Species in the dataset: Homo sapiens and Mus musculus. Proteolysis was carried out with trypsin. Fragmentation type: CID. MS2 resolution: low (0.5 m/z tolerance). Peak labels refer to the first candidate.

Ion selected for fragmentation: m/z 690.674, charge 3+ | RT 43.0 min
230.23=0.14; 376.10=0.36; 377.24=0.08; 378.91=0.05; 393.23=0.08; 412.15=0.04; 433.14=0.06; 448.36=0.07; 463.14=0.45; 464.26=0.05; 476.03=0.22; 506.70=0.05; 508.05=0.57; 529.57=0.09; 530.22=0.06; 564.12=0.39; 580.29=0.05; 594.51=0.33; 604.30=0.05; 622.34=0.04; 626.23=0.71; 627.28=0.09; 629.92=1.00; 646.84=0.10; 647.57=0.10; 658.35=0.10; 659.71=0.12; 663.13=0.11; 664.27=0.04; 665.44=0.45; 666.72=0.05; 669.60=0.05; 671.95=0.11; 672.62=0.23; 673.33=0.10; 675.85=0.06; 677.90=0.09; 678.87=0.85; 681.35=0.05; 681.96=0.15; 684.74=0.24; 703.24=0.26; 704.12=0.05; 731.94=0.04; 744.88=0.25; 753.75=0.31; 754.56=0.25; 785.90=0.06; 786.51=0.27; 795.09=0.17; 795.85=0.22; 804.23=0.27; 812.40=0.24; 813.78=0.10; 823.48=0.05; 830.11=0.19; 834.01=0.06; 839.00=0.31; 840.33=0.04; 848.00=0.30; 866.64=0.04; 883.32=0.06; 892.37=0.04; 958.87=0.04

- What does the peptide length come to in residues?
  Residues: 15.

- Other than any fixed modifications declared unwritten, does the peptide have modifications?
  Yes. Present: a TMT 6/10/11-plex tag on the N-terminus and a TMT 6/10/11-plex tag on K15.

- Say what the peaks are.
  y(1)+ = 376.10; y(2)+ = 463.14; y(5)+ = 812.40; y(6)+ = 883.32; y(7)++ = 506.70; b(8)++ = 529.57; b(9)++ = 594.51; b(10)++ = 629.92; b(11)++ = 703.24; b(12)++ = 753.75; b(13)++ = 804.23; b(14)++ = 848.00; b(12)-H2O++ = 744.88; b(14)-H2O++ = 839.00; y(3)+ or y(8)++ = 564.12; y(10)++ or y(4)+ = 665.44; precursor-H2O+++ = 684.74; y(1)+ M+1 = 377.24; y(2)+ M+1 = 464.26

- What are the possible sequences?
  (tmt)-THSDASDDEAFTTSK(tmt)
P(correct): 99%
Not ruled out: none